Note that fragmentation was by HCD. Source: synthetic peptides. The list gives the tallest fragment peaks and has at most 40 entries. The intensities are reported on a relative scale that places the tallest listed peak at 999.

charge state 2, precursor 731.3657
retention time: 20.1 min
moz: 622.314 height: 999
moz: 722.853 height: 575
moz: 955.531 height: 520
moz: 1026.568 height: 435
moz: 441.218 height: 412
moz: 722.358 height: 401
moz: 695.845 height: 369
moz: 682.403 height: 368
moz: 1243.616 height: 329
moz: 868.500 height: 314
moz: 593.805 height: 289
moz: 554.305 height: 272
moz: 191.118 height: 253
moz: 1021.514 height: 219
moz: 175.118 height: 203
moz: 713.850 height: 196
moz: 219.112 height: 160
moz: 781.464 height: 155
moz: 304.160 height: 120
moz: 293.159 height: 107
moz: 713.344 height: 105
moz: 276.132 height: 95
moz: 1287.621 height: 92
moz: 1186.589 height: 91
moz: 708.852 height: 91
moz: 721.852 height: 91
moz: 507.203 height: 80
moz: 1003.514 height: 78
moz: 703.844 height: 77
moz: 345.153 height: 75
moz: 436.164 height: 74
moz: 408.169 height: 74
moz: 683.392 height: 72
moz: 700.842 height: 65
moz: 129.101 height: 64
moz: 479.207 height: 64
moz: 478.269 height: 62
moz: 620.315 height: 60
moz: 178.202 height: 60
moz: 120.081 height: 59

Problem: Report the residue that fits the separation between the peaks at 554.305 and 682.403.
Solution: They sit 128.098 apart, and that matches lysine (K) (residue mass 128.095).

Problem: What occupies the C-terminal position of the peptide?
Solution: Arginine, written R.

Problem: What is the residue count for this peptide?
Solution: The peptide is 13 residues long.

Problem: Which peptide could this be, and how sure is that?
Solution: AFGC[Carbamidomethyl]ASSVKIHER (0.99)

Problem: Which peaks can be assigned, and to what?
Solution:
m/z 120.08: imm F
m/z 175.12: y1
m/z 191.12: a2
m/z 219.11: b2
m/z 276.13: b3
m/z 304.16: y2
m/z 408.17: a4
m/z 436.16: b4
m/z 441.22: y3
m/z 478.27: y8++
m/z 479.21: a5
m/z 507.20: b5
m/z 554.31: y4
m/z 593.81: y10++
m/z 622.31: y11++
m/z 682.40: y5
m/z 695.85: y12++
m/z 722.36: p-H2O++
m/z 722.85: p-NH3++
m/z 781.46: y6
m/z 868.50: y7
m/z 955.53: y8
m/z 1003.51: b10-H2O
m/z 1021.51: b10
m/z 1026.57: y9
m/z 1186.59: y10
m/z 1243.62: y11
m/z 1287.62: b12

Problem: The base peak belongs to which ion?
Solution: The signal at m/z 622.314 is annotated y11++: the last 11 residues (GCASSVKIHER), charge 2+.

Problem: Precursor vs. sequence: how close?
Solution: A theoretical m/z of 731.3670 puts the error at -1.8 ppm.